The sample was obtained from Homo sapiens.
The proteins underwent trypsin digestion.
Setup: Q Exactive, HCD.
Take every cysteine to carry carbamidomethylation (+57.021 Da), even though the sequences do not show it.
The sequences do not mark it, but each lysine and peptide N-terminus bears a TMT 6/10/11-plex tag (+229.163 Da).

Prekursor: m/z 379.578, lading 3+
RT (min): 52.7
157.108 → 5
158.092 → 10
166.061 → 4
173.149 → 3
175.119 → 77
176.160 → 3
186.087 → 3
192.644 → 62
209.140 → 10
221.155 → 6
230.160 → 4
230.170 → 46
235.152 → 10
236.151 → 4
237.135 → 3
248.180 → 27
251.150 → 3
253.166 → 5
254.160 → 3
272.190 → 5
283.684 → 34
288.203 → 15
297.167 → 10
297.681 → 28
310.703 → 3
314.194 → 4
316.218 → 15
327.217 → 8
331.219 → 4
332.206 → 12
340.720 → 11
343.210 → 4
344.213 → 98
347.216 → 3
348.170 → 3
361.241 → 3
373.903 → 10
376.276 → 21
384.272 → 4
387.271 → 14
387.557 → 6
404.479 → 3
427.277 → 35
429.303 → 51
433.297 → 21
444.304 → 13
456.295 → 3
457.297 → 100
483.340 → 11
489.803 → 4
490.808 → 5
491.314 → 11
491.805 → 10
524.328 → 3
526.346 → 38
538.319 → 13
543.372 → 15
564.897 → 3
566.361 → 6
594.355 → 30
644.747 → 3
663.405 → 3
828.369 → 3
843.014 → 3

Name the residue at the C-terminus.
R (arginine).

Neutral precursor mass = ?
1135.712 Da, where the mass equals 3 times (m/z − 1.00728).

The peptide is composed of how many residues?
Its length is 7 residues.

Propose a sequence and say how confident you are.
NIHVIRR, confident

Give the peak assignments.
  157.108 y1-18
  158.092 y1-17
  175.119 y1
  209.140 HV-28 internal
  230.170 tag ion
  237.135 HV internal
  251.150 IH internal
  272.190 y4^2+
  297.681 b3^2+
  314.194 y2-17
  316.218 a1
  331.219 y2
  332.206 y5-17^2+
  340.720 y5^2+
  344.213 b1
  347.216 b4^2+
  373.903 prec-17^3+
  427.277 y3-17
  429.303 a2
  444.304 y3
  457.297 b2
  526.346 y4-17
  543.372 y4
  566.361 a3
  594.355 b3
  663.405 y5-17

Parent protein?
Glutathione synthetase (GSS, P48637), residues 231 to 237.